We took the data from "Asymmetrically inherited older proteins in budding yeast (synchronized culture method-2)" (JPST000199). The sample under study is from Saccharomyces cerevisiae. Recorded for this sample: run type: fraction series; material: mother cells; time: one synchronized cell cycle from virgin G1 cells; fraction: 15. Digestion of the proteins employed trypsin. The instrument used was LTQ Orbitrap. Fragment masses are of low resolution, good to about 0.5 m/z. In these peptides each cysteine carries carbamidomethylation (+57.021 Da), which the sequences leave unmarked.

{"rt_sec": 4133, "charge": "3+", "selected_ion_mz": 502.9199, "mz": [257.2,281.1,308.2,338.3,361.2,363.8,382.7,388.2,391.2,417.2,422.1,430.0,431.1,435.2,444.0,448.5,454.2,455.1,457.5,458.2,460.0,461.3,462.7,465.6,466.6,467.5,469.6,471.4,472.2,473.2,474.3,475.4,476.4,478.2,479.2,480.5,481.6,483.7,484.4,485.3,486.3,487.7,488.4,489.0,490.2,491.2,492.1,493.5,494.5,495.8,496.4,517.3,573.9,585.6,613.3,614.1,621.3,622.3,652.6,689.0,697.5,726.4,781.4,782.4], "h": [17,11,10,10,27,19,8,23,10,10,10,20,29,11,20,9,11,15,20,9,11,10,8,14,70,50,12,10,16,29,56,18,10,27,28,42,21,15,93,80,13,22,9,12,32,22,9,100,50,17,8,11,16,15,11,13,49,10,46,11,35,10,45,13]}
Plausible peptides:
- ISHYPQCFIVDK 0.99
Elemental formula: C69H103N17O19S | Precursor mass error: +2.8 ppm | Explained intensity: 24% | Cleavages seen: 6 of 11 | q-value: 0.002 | Taxon: Saccharomyces cerevisiae | Neutral mass: 1505.738 Da | Order taken from the database: S2-H3, Y4-Q6, V10-K12
Peaks accounted for: {"y_3": 361.2, "b_6^2+": 363.8, "y_6^2+": 391.2, "b_7^2+": 444.0, "y_4": 474.3, "y_4 isotope": 475.4, "b_8^2+": 517.3, "b_9^2+": 573.9, "y_9^2+": 585.6, "y_5": 621.3, "y_5 isotope": 622.3, "y_11^2+": 697.5, "b_6": 726.4, "y_6": 781.4, "y_6 isotope": 782.4}